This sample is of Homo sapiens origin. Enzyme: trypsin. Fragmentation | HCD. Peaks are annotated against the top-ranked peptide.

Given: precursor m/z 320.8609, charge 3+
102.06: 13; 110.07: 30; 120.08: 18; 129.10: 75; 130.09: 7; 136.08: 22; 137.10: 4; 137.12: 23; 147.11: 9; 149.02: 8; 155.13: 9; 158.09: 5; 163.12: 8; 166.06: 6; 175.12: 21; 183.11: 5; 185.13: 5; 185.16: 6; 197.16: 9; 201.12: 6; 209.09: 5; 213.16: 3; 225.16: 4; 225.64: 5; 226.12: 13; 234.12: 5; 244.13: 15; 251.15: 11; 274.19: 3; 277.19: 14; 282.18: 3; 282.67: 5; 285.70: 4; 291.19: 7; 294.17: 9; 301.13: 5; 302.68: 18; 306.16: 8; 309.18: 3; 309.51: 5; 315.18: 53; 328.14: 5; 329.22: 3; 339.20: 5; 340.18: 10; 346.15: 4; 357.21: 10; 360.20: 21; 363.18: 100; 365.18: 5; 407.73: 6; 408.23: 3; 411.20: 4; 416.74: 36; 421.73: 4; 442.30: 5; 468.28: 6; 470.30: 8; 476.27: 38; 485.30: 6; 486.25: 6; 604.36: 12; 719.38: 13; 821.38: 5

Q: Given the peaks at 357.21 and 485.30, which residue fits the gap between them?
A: Between the peaks lies a gap of 128.09, matching lysine (K), for which the residue mass is 128.09.

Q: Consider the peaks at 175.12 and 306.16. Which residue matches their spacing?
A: Gap of 131.04 observed, consistent with residue mass 131.04 for methionine (M).

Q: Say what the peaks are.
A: y1-NH3 (158.09); y1 (175.12); b2-NH3 (225.16); internal DK (244.13); b5-NH3^2 (291.19); y5-NH3^2 (294.17); y5^2 (302.68); y2 (306.16); precursor-NH3^3 (315.18); a3 (329.22); b3-H2O (339.20); b3-NH3 (340.18); y3-NH3 (346.15); b3 (357.21); y6^2 (360.20); y3 (363.18); y7-H2O^2 (407.73); y7-NH3^2 (408.23); y7^2 (416.74); b4-NH3 (468.28); internal LDKL (470.30); y4 (476.27); b4 (485.30); y5 (604.36); y6 (719.38)

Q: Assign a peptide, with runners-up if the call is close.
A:
1. KLDKLGMR | very strong

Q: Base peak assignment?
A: m/z 363.18 is assigned as y3, that is, the last 3 residues (GMR), charge 1+.

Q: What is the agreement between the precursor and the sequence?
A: The error is +2.3 ppm relative to the theoretical m/z of 320.8602.

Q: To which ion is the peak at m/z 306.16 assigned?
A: m/z 306.16 represents y2, namely the last 2 residues (MR), charge 1+.

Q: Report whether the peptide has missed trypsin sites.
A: 2, C-terminal to K1 and K4.